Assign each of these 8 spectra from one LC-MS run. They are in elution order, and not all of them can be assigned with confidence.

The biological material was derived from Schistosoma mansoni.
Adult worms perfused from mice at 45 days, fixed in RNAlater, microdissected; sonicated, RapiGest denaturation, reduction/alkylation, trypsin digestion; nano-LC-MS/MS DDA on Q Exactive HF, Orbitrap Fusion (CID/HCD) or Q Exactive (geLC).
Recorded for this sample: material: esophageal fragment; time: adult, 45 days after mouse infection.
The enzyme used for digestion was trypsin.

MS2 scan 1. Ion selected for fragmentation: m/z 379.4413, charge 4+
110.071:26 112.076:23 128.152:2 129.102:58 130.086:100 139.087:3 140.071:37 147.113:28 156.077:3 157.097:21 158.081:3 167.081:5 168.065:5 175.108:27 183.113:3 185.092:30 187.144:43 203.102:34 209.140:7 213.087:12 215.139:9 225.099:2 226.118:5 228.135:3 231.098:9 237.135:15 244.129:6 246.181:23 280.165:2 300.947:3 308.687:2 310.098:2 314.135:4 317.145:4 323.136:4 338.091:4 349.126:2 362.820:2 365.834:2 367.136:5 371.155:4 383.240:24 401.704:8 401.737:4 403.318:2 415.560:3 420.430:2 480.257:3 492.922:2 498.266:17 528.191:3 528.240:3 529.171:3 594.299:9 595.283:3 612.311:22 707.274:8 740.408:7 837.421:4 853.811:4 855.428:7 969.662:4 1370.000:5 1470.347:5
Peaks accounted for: Imm-H = 110.071; y1-H2O+ = 129.102; y1-NH3+ = 130.086; y1+ = 147.113; a2+ = 175.108; b2-H2O+ = 185.092; TL-CO internal = 187.144; b2+ = 203.102; HV-CO internal = 209.140; TE-H2O internal = 213.087; TL internal = 215.139; LN internal = 228.135; TE internal = 231.098; HV internal = 237.135; DK internal = 244.129; y2+ = 246.181; b3-H2O+ = 314.135; NN(+0.98)H internal = 367.136; y3+ = 383.240; y4-H2O+ = 480.257; y4+ = 498.266; y5-NH3+ = 595.283; y5+ = 612.311; y6+ = 740.408; y7-H2O+ = 837.421; y7+ = 855.428
Leading candidate: TTETLNDKNN(+0.98)HVK (95%); TTETLNDKN(+0.98)NHVK (5%)
These differ only in where the modification sits.
Mods: deamidation on N10 | Matched intensity: 71%

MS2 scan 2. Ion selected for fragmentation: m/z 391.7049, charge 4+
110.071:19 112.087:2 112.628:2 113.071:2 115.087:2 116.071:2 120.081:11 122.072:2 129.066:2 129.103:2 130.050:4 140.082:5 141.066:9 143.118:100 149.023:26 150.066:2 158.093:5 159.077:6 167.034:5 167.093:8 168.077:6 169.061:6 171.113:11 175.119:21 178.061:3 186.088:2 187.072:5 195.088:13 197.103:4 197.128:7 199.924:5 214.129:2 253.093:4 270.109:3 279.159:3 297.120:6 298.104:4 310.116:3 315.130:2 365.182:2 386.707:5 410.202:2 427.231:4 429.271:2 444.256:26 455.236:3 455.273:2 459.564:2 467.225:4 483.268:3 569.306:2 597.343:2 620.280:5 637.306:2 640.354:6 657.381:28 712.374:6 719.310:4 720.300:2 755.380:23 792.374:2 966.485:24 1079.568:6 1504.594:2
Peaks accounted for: Imm-H = 110.071; Imm-R-NH3 = 112.087; a2+ = 143.118; y1-NH3+ = 158.093; GE-CO internal = 159.077; GH-CO internal = 167.093; GE-H2O internal = 169.061; b2+ = 171.113; y1+ = 175.119; QG internal = 186.088; GE internal = 187.072; GH internal = 195.088; GR internal = 214.129; HD internal = 253.093; QGE-H2O internal = 297.120; GHD internal = 310.116; QGE internal = 315.130; y7++ = 386.707; y4-NH3+ = 427.231; y4+ = 444.256; y8++ = 455.236; b5-H2O+ = 467.225; y6-NH3+ = 640.354; y6+ = 657.381; y7-NH3+ = 755.380; y9+ = 966.485; y10+ = 1079.568
Leading candidate: GIQGEIGHDGRP(+15.99)GVR (70%); something else (30%)

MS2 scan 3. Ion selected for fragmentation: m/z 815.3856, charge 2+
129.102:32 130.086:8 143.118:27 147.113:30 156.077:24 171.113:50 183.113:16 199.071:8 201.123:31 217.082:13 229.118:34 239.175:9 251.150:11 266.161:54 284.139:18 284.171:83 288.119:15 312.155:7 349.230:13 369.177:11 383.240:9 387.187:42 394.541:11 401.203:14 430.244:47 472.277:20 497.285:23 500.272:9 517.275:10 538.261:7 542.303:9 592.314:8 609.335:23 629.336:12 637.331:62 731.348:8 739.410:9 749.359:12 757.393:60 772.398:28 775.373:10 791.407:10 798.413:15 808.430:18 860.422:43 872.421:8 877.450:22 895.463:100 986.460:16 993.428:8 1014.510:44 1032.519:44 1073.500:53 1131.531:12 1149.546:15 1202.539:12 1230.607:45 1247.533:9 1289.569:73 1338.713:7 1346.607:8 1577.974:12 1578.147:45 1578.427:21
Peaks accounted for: y1-H2O+ = 129.102; y1-NH3+ = 130.086; a2+ = 143.118; y1+ = 147.113; b2+ = 171.113; y2-H2O+ = 266.161; y2+ = 284.171; ATD internal = 288.119; b4-H2O+ = 369.177; y3+ = 383.240; b4+ = 387.187; ATDL internal = 401.203; a5+ = 472.277; y4+ = 497.285; b5+ = 500.272; a6+ = 609.335; b6+ = 637.331; y6+ = 739.410; y7-H3PO4+ = 808.430; y8-H3PO4+ = 895.463; y9-H3PO4+ = 1032.519; b11-H3PO4+ = 1149.546; b11+ = 1247.533; b12+ = 1346.607
Leading candidate: VATDLHSS(+79.97)LENVHK (95%)
Mods: phosphorylation on S8 | Matched intensity: 46%

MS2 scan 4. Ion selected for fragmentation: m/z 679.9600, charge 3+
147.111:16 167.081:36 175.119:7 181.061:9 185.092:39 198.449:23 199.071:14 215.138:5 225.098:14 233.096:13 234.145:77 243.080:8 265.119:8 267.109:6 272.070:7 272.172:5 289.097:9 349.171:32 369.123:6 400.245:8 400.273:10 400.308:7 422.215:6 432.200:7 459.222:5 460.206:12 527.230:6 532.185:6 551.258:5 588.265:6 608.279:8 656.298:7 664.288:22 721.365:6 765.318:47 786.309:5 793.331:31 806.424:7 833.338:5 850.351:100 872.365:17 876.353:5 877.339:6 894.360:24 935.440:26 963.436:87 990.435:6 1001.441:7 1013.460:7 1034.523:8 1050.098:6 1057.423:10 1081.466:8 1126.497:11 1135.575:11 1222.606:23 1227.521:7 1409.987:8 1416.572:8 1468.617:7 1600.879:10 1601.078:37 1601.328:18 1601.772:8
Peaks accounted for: y1+ = 147.111; a2+ = 233.096; y2+ = 234.145; b2-H2O+ = 243.080; HE internal = 267.109; C(+57.02)Q internal = 289.097; y3+ = 349.171; GNIH internal = 422.215; y4-H2O+ = 459.222; y4-NH3+ = 460.206; b5-H2O+ = 527.230; C(+57.02)QQN(+0.98) internal = 532.185; y5-NH3+ = 588.265; b6-H2O+ = 664.288; y6+ = 765.318; b7-H2O+ = 793.331; b8-H2O+ = 850.351; y7-H2O+ = 876.353; y7-NH3+ = 877.339; y7+ = 894.360; b9-H2O+ = 963.436; y8+ = 1057.423; b10-H2O+ = 1126.497; y10+ = 1227.521
Leading candidate: EMGNIHEGLYEC(+57.02)QQN(+0.98)SK (90%)
Mods: carbamidomethylation on C12 and deamidation on N15 | Matched intensity: 54%

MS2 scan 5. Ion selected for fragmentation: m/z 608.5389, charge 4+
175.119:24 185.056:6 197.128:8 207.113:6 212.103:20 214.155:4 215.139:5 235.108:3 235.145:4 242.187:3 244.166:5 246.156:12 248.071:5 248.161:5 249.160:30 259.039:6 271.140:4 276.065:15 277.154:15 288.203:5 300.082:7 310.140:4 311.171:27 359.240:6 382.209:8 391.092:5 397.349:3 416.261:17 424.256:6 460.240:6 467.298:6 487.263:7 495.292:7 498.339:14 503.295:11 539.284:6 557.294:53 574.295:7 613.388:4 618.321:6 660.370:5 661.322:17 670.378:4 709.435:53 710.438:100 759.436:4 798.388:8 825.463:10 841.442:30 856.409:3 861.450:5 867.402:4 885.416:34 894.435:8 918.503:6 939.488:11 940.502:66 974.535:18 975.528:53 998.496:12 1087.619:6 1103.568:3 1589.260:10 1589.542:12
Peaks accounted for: y1+ = 175.119; a2+ = 207.113; b2+ = 235.108; y4+ = 487.263; y5+ = 574.295; y6+ = 661.322; y7+ = 798.388; y15++ = 856.409; y8-H2O+ = 867.402; y8+ = 885.416; y9+ = 998.496
Leading candidate: FSNYHAEIEN(+0.98)NLISHSSPSQR (35%); FSNYHAEIENN(+0.98)LISHSSPSQR (35%); FSN(+0.98)YHAEIENNLISHSSPSQR (15%); FSNYHAEIENNLISHSSPSQR at M+1 (5%)
The extra dalton could be deamidation or an isotope peak.

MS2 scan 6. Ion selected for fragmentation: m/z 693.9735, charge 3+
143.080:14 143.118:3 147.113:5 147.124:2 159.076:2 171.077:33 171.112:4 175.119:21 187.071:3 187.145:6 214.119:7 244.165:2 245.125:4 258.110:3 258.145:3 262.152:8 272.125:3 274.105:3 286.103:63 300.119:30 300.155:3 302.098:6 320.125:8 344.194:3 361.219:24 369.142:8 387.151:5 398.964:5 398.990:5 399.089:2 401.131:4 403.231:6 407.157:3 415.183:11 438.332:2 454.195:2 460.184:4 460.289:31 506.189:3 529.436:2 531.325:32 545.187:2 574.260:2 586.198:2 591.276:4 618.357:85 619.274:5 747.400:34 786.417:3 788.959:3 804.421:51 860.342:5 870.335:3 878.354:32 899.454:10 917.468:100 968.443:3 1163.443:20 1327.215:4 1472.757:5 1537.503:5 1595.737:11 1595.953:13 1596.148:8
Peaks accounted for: P(+15.99)G-CO internal = 143.080; a2+ = 143.118; SA internal = 159.076; P(+15.99)G internal = 171.077; b2+ = 171.112; y1+ = 175.119; GE internal = 187.071; y2-NH3+ = 245.125; SAV internal = 258.145; y2+ = 262.152; GES internal = 274.105; GDP(+15.99) internal = 286.103; P(+15.99)GE internal = 300.119; b3+ = 300.155; GED internal = 302.098; DGF internal = 320.125; y3-NH3+ = 344.194; y3+ = 361.219; P(+15.99)GES internal = 387.151; DP(+15.99)GD internal = 401.131; DGFS internal = 407.157; b4+ = 415.183; b5-H2O+ = 454.195; y4+ = 460.289; y5+ = 531.325; a6+ = 591.276; y6+ = 618.357; b6+ = 619.274; y7+ = 747.400; y8-H2O+ = 786.417; y8+ = 804.421; b9-H2O+ = 860.342; b9+ = 878.354; y9-H2O+ = 899.454; y9+ = 917.468; b12+ = 1163.443
Leading candidate: IGEDGFSGDP(+15.99)GDP(+15.99)GESAVVSR (70%); something else (30%)

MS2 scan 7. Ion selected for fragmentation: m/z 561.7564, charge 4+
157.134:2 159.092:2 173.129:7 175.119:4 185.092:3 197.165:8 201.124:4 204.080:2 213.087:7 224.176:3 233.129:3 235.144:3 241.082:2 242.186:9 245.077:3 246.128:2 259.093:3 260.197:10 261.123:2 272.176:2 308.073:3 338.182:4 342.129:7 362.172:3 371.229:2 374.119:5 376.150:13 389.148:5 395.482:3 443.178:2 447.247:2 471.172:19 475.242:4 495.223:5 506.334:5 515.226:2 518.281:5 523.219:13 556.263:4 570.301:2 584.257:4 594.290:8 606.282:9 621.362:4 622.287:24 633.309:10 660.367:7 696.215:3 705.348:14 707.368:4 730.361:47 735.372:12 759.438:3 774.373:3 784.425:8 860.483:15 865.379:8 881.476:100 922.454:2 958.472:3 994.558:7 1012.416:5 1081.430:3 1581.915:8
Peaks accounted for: a2+ = 173.129; b2+ = 201.124; y2-H2O+ = 242.186; y2+ = 260.197; b3+ = 338.182; PDE internal = 342.129; y3-H2O+ = 371.229; DEE internal = 374.119; C(+57.02)LD internal = 389.148; a4+ = 447.247; PDEE internal = 471.172; b4+ = 475.242; y4+ = 518.281; PDEEI internal = 584.257; b5+ = 606.282; y5+ = 633.309; b6+ = 705.348; y6+ = 730.361; b7+ = 865.379; y8+ = 958.472; b8+ = 1012.416
Leading candidate: SIHHMVC(+57.02)M(+15.99)C(+57.02)LDIPDEEIK at M+1 (99%)
Mods: carbamidomethylation on C7, oxidation on M8 and carbamidomethylation on C9 | Matched intensity: 36%

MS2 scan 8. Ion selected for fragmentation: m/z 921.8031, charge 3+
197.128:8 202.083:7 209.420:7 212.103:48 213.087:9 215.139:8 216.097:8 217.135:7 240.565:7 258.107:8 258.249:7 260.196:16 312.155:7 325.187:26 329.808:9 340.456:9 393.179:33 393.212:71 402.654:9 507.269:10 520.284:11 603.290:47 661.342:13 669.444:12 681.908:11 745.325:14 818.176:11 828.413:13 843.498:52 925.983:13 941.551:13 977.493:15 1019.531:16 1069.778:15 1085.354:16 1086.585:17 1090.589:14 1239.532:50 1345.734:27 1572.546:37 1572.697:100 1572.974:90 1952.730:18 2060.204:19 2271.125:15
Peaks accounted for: b2+ = 202.083; y2+ = 260.196; y4+ = 520.284; y7+ = 843.498; y9+ = 1086.585; b12+ = 1239.532
Leading candidate: NSAETPGHNSLMPNLLENPLIMEIK at M+1 (75%); something else (25%)